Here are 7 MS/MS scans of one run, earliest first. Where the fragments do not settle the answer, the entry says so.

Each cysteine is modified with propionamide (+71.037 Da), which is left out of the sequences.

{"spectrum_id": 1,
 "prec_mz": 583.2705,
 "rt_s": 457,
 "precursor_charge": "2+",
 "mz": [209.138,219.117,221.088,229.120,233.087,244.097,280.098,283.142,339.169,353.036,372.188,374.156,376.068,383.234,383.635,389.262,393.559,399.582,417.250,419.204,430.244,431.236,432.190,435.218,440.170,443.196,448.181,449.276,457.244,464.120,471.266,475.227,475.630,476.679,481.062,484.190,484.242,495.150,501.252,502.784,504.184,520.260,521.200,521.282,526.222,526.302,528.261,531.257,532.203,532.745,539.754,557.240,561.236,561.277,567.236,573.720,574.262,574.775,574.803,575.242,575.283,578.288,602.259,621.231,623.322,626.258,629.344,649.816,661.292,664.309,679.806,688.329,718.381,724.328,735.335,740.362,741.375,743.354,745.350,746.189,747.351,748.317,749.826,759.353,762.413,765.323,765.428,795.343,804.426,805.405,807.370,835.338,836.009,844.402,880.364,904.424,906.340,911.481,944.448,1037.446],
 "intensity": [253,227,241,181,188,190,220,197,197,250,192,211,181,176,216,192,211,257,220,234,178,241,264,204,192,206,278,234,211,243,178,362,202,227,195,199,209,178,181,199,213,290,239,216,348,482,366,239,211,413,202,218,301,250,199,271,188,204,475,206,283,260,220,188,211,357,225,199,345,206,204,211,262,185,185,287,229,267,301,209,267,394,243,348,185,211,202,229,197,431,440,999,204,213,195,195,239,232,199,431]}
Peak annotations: no assignments
Peptide call: no confident match
Neutral mass: 1164.526 Da

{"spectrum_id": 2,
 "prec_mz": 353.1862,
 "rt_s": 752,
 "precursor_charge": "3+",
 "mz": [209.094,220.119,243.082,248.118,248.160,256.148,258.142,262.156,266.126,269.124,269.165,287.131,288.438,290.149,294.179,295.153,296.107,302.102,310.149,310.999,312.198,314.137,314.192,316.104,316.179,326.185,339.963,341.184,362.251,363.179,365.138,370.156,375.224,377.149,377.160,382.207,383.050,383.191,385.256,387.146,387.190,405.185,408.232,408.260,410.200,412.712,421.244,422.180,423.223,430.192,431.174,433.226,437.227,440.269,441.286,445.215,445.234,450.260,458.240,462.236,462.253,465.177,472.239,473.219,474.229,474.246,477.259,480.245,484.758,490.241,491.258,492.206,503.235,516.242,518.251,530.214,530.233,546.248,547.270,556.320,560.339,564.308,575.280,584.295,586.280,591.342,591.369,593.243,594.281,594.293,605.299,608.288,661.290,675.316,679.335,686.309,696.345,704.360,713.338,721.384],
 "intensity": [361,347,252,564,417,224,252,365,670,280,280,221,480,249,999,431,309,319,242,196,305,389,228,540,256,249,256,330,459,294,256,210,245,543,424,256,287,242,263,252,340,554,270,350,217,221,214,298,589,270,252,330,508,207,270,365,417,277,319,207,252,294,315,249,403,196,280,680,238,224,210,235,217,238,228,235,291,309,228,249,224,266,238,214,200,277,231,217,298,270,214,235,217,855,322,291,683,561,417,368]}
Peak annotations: no assignments
Peptide call: no reliable match
Neutral mass: 1056.537 Da

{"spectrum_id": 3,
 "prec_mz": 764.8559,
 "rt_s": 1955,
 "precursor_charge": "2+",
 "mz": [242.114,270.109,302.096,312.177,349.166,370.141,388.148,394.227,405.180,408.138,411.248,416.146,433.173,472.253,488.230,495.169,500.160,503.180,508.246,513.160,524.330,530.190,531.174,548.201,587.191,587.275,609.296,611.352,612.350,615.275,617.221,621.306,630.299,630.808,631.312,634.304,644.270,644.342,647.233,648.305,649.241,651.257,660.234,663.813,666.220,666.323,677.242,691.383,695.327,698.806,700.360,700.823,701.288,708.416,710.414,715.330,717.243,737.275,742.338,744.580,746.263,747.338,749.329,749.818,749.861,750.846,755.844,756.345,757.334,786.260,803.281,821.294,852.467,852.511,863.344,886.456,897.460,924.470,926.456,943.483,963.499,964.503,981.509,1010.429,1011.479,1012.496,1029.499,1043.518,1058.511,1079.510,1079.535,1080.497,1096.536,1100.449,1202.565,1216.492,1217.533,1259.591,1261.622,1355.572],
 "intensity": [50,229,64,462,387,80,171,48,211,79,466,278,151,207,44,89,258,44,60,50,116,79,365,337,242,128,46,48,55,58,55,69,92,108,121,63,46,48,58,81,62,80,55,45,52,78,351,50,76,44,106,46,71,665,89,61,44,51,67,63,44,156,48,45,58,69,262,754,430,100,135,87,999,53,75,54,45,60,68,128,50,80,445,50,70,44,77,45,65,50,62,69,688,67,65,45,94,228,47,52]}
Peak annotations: no assignments
Peptide call: no reliable match
Neutral mass: 1527.697 Da

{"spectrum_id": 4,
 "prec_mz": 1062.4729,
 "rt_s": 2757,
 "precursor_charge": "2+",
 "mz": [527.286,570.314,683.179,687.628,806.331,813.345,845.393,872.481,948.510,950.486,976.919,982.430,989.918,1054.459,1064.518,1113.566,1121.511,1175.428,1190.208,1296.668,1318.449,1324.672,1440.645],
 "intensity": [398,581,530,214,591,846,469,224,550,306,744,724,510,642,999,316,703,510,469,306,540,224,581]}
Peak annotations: no assignments
Peptide call: no confident match
Neutral mass: 2122.931 Da

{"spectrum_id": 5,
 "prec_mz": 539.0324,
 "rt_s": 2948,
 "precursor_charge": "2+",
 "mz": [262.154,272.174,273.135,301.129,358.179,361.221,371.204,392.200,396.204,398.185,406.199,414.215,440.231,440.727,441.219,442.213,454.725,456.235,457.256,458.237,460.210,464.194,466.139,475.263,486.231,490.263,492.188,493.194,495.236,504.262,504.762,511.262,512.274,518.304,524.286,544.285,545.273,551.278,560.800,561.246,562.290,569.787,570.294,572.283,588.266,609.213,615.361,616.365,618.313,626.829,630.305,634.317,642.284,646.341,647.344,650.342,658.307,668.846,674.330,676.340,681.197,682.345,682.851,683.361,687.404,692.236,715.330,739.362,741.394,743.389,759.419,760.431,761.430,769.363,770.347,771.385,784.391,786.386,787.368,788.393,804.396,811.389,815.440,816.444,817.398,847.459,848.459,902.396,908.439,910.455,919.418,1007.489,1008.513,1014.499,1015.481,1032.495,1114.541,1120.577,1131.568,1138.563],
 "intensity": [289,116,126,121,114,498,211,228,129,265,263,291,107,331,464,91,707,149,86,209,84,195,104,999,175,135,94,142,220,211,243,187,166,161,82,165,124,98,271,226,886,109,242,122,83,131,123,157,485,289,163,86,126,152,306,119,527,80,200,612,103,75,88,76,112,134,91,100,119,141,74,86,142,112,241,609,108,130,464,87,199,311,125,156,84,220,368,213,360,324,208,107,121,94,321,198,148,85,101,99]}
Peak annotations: no assignments
Peptide call: unknown
Neutral mass: 1076.050 Da
Some peaks fit a peptide that may have been co-isolated: IPPYHYIHVLDQNSNVSR, 4+, precursor 538.78. Ions: 361.221 y(3) | 475.263 y(4) | 676.340 y(6) | 771.385 b(6) | 804.396 y(7) | 919.418 y(8) | 1131.568 y(10)

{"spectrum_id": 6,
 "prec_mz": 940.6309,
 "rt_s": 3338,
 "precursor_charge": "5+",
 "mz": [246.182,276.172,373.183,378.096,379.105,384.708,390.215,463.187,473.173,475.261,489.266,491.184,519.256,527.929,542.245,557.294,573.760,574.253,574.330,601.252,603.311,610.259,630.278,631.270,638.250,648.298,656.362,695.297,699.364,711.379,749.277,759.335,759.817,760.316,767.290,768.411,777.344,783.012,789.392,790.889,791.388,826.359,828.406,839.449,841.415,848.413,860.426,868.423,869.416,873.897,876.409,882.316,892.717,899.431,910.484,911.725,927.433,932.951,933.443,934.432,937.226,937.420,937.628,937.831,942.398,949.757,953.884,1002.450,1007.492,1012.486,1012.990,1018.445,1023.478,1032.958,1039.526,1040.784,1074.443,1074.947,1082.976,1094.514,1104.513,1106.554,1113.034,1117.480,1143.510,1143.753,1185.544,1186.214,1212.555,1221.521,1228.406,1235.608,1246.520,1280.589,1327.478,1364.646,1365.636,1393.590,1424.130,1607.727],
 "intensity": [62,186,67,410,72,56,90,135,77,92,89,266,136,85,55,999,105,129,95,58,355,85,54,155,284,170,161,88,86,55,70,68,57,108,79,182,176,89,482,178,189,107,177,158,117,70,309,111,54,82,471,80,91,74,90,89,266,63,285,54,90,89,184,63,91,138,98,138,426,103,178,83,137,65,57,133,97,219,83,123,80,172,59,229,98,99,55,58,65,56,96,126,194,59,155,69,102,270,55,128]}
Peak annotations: no assignments
Peptide call: not identified
Neutral mass: 4698.118 Da

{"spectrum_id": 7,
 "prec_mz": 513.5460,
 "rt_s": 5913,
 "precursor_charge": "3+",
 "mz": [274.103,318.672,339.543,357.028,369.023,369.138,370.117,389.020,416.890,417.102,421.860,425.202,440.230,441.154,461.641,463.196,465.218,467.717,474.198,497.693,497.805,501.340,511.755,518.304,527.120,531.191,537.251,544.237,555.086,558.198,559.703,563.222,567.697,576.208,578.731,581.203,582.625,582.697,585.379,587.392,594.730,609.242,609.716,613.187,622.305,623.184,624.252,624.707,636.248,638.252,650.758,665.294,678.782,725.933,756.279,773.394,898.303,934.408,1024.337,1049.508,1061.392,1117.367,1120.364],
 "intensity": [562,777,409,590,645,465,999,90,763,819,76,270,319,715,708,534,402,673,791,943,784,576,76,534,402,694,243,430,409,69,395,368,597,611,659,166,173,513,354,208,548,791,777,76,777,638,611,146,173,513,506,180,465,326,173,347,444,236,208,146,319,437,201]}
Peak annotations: no assignments
Peptide call: no peptide assigned
Neutral mass: 1537.616 Da

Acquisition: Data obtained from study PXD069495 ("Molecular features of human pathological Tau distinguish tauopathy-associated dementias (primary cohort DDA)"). organism=Homo sapiens. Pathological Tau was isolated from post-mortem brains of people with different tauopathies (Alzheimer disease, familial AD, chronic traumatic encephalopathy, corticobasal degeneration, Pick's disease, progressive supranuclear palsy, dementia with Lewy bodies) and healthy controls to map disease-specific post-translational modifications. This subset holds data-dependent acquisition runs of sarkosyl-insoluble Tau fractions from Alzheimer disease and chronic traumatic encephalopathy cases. Sample conditions: material: cerebral cortex; clinical group: chronic traumatic encephalopathy; extract: sarkosyl-insoluble fraction. Proteins were cut into peptides with trypsin. The measurements were made on timsTOF Pro.